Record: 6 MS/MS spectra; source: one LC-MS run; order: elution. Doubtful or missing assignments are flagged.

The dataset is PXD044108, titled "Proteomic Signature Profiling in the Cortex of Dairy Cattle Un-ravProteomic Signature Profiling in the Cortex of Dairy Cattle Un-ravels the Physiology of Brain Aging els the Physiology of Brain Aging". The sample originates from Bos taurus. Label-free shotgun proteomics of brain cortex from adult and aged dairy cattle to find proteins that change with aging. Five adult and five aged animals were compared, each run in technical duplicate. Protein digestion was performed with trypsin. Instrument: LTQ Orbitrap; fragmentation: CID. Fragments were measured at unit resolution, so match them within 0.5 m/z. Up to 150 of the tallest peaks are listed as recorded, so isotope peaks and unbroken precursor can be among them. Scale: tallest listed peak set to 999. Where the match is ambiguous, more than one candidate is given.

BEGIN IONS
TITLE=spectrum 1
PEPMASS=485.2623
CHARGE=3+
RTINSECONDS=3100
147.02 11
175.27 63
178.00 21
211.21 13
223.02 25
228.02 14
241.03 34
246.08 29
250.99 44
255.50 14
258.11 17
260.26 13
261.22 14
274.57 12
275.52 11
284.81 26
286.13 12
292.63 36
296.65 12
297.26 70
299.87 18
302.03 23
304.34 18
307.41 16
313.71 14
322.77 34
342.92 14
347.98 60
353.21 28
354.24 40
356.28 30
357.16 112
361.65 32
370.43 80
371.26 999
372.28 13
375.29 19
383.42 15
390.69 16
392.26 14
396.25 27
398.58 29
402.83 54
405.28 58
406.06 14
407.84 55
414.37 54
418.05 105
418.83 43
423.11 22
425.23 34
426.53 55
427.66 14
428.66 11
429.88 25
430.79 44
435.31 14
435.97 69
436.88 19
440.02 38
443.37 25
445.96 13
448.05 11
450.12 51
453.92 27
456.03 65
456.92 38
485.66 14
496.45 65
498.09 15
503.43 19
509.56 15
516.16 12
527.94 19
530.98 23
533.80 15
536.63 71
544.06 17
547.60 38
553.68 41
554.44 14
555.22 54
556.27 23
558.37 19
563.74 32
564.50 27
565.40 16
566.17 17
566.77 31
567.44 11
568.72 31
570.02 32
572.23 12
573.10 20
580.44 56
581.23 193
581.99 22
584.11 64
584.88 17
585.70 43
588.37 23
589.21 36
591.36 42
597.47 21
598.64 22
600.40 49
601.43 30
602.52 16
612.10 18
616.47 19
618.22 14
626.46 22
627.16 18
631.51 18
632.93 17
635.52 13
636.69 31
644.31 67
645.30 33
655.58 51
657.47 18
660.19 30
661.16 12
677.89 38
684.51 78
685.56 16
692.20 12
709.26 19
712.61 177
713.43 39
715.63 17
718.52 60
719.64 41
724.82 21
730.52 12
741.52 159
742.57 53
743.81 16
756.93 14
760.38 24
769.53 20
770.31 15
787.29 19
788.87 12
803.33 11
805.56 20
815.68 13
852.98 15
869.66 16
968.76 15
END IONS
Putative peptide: RQEAVQPPVSDAR via the M+1 peak 0.99
Elemental formula: C60H101N21O21
Theoretical neutral mass: 1451.7481 Da
Share of listed intensity explained: 29%
Taxon: Bos taurus
Peak identities: y1 = 175.27 | y7 = 741.52 | y7(2+) = 371.26 | b3 = 414.37 | b6 = 712.61 | b6(2+) = 357.16 | b6 13C = 713.43 | y7 13C = 742.57

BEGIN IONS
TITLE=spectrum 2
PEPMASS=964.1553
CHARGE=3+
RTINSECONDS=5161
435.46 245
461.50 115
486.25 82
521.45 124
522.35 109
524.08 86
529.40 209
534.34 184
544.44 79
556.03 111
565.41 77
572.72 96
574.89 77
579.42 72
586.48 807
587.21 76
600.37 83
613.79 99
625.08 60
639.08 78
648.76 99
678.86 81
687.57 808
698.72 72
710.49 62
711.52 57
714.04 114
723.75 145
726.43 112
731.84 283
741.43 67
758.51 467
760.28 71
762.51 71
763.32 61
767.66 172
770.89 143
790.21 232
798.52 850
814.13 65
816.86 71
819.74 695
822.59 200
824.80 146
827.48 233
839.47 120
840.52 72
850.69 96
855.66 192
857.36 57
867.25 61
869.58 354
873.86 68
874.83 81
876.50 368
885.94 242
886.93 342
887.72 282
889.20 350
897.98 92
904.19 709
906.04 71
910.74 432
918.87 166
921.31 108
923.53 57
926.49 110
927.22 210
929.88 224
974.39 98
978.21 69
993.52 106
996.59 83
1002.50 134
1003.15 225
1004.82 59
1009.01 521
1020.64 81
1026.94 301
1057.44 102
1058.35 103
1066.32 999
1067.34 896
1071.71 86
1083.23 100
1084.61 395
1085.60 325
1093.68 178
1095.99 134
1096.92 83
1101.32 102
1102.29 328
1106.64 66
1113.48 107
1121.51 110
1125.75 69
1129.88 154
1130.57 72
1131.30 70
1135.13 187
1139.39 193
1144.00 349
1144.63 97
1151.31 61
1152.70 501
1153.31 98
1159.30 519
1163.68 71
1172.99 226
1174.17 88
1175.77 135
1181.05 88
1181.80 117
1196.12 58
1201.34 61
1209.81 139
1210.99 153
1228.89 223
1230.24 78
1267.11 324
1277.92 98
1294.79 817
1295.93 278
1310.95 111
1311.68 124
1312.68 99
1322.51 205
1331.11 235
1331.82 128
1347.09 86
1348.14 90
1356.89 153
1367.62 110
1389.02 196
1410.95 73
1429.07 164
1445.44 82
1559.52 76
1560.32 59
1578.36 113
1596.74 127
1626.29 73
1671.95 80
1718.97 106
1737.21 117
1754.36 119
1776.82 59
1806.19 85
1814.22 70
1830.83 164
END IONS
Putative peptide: RAEALGQEQTPLPAAQDQVQATGPEAGR via the M+1 peak 0.90
Elemental formula: C120H197N39O44
Theoretical neutral mass: 2888.4377 Da
Share of listed intensity explained: 30%
Taxon: Bos taurus
Peak identities: y5 = 529.40 | y6 = 586.48 | y7 = 687.57 | y8 = 758.51 | y12 = 1228.89 | y13 = 1356.89 | y16(2+) = 798.52 | y18 = 1806.19 | y25(2+) = 1267.11 | y26(2+) = 1331.82 | y27(2+) = 1367.62 | b7 = 726.43 | b8 = 855.66 | b10 = 1084.61 | b11 = 1181.80 | b12 = 1294.79 | b15(2+) = 767.66 | b17(2+) = 889.20 | b21(2+) = 1102.29 | b22(2+) = 1152.70 | b11-H2O = 1163.68 | b22-H2O(2+) = 1144.00 | b10 13C = 1085.60 | b12 13C = 1295.93

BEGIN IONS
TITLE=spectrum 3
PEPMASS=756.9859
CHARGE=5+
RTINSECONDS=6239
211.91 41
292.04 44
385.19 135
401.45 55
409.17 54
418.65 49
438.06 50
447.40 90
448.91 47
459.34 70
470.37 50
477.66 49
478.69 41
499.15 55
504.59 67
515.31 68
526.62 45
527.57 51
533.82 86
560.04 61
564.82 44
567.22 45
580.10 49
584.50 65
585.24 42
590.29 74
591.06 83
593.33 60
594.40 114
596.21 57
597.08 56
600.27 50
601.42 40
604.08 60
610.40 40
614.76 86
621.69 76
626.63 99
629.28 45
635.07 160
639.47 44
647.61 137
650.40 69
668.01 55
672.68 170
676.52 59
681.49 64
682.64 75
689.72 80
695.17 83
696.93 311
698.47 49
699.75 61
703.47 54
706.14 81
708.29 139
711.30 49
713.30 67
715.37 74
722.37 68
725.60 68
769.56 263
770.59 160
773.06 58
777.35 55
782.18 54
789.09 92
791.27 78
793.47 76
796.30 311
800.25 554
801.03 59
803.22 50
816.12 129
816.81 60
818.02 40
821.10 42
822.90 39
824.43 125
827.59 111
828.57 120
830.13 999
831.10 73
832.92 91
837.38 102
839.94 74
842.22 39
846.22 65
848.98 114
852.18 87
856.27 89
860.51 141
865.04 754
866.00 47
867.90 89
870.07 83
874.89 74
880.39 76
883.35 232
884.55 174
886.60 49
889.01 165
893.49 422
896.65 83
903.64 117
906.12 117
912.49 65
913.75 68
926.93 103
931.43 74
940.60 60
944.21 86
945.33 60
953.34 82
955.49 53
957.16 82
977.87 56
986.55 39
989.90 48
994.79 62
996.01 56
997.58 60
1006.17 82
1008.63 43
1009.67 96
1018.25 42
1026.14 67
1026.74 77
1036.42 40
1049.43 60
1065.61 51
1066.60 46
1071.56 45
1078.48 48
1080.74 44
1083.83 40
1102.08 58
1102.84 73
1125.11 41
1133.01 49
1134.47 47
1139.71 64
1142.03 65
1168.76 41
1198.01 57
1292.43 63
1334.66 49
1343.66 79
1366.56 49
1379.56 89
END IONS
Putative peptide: NPNEEPNRDNITALDADDKFTVLTAQKPATQQPK via the M+1 peak 0.40; else N[+0.9840]PNEEPNRDNITALDADDKFTVLTAQKPATQQPK 0.15; else NPNEEPN[+0.9840]RDNITALDADDKFTVLTAQKPATQQPK 0.10; else NPNEEPNRDNITALDADDKFTVLTAQ[+0.9840]KPATQQPK 0.10
Peak identities (best match): y7 = 769.56 | y7(2+) = 385.19 | y16(2+) = 893.49 | y22(3+) = 796.30 | y23(3+) = 830.13 | y26(3+) = 944.21 | b9(2+) = 533.82 | b10(2+) = 591.06 | b11(2+) = 647.61 | y7 13C = 770.59

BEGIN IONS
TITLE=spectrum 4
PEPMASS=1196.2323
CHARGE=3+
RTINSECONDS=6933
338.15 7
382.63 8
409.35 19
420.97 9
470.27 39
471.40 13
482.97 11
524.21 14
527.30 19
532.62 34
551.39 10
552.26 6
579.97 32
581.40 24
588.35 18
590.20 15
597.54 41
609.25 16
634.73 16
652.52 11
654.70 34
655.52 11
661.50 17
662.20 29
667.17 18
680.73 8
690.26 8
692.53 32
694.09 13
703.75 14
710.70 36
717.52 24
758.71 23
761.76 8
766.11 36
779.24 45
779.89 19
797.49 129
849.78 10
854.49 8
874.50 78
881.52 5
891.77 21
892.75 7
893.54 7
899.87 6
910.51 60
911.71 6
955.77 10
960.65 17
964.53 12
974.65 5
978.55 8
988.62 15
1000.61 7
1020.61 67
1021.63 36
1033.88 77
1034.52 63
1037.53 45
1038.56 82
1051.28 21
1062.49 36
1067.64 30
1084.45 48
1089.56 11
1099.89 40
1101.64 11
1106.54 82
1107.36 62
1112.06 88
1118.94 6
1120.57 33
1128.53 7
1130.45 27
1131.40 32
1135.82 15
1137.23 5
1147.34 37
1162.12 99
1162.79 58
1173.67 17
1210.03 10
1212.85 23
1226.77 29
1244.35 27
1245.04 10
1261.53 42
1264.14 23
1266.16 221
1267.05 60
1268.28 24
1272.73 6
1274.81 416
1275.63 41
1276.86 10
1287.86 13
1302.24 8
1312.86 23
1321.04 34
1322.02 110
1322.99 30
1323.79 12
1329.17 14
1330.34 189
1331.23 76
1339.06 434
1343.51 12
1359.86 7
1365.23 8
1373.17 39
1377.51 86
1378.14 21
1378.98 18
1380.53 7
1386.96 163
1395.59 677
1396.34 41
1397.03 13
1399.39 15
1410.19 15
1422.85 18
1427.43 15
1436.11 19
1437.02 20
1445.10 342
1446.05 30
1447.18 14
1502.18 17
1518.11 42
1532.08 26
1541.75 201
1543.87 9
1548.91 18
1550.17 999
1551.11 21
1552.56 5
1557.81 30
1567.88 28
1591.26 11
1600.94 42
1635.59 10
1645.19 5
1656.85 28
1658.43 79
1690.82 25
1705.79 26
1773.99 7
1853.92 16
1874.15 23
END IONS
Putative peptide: EAADTPIVIQPASATETTQ[+0.9840]LTADSHPSYHTDGFN 0.75; else EAADTPIVIQPASATETTQLTADSHPSYHTDGFN[+0.9840] 0.05
The peaks do not settle the modification site.
Peak identities (best match): y9 = 1037.53 | y11 = 1261.53 | y20(2+) = 1112.06 | y23(2+) = 1226.77 | y24(2+) = 1274.81 | y25(2+) = 1339.06 | y26(2+) = 1395.59 | y27(2+) = 1445.10 | y29(2+) = 1550.17 | y30(2+) = 1600.94 | y31(2+) = 1658.43 | b8 = 797.49 | b9 = 910.51 | b10 = 1038.56 | b22(2+) = 1106.54 | y24-H2O(2+) = 1266.16 | y25-H2O(2+) = 1330.34 | b5-H2O = 470.27 | y26-H2O(2+) or y26-NH3(2+) = 1386.96 | b5-H2O 13C = 471.40

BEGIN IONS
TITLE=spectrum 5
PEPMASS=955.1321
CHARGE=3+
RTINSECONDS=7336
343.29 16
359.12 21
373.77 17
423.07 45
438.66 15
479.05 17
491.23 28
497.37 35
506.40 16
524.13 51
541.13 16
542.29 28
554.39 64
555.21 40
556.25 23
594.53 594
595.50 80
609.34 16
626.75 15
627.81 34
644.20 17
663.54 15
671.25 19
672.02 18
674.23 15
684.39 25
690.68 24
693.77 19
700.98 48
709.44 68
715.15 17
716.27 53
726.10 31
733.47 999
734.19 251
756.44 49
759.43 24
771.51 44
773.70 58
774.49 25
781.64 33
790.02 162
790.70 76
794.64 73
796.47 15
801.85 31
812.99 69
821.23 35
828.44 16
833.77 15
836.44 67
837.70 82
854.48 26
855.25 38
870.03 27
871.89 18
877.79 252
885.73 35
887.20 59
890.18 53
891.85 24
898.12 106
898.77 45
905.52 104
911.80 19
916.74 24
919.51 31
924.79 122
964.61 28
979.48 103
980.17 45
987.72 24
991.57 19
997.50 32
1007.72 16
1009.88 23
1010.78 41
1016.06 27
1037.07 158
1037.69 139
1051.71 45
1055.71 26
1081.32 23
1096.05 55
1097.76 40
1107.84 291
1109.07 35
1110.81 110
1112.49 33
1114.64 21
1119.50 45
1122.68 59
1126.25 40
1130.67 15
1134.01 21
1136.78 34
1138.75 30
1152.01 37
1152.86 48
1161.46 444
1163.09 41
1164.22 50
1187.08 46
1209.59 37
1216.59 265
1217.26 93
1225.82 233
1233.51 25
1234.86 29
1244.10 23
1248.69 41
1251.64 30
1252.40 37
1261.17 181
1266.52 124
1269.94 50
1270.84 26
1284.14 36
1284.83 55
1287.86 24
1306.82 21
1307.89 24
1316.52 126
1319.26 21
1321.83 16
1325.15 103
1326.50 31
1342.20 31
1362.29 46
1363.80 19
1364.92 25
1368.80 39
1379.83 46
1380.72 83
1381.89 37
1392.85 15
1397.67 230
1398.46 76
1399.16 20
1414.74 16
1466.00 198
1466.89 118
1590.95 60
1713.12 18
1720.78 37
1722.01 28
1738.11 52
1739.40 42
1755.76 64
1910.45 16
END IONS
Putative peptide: LTQAQTFDYSEIPNFPESTVPGHAGR via the M+1 peak 0.90
Elemental formula: C127H188N34O42
Theoretical neutral mass: 2861.3620 Da
Share of listed intensity explained: 44%
Peak identities: y5 = 497.37 | y6 = 594.53 | y8 = 794.64 | y11 = 1107.84 | y13 = 1368.80 | y14 = 1466.00 | y14(2+) = 733.47 | y15(2+) = 790.02 | y17(2+) = 898.12 | y18(2+) = 979.48 | y19(2+) = 1037.07 | y20(2+) = 1110.81 | y21(2+) = 1161.46 | b5 = 542.29 | b8 = 905.52 | b11 = 1284.83 | b12 = 1397.67 | b24(2+) = 1316.52 | b11-H2O = 1266.52 | b12-H2O = 1379.83 | b12-NH3 = 1380.72 | y6 13C = 595.50 | b12-NH3 13C = 1381.89 | y14 13C = 1466.89

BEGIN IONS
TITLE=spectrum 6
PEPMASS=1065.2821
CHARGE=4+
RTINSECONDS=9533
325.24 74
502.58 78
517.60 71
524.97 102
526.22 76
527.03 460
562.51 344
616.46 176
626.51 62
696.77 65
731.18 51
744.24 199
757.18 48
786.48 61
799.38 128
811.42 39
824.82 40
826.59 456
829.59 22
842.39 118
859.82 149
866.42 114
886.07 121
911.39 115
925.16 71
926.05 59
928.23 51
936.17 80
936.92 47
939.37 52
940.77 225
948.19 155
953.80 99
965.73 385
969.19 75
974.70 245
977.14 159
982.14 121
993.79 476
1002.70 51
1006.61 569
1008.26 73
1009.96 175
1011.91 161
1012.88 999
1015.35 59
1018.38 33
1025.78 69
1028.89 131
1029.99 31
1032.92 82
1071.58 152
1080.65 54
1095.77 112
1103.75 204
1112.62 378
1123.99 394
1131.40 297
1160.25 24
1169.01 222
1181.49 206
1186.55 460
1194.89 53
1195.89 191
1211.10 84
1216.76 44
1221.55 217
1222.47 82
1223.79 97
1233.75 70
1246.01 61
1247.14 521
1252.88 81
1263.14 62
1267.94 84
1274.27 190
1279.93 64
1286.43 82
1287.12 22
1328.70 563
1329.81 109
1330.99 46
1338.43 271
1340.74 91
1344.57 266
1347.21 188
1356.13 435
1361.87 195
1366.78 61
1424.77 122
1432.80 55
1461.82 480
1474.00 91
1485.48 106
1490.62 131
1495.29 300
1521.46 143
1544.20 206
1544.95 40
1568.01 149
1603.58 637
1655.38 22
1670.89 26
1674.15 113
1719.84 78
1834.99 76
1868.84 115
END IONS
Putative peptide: LEDEGGYFC[+57.0215]QLYTEDTHHQIATLTVLVAPENPIVEVR via the M+1 peak 0.85
Elemental formula: C189H290N48O62S
Theoretical neutral mass: 4256.0736 Da
Share of listed intensity explained: 30%
Taxon: Bos taurus
Peak identities: y7 = 826.59 | y9(2+) = 527.03 | y10(2+) = 562.51 | y21(2+) = 1169.01 | y29(2+) = 1674.15 | b8 = 911.39 | b9 = 1071.58 | b25(2+) = 1461.82 | b26(3+) = 1012.88 | b27(2+) = 1568.01 | b28(2+) = 1603.58 | b33(3+) = 1252.88 | b35(3+) = 1328.70 | b10-H2O = 1181.49 | b23(2+) or b36(3+) = 1361.87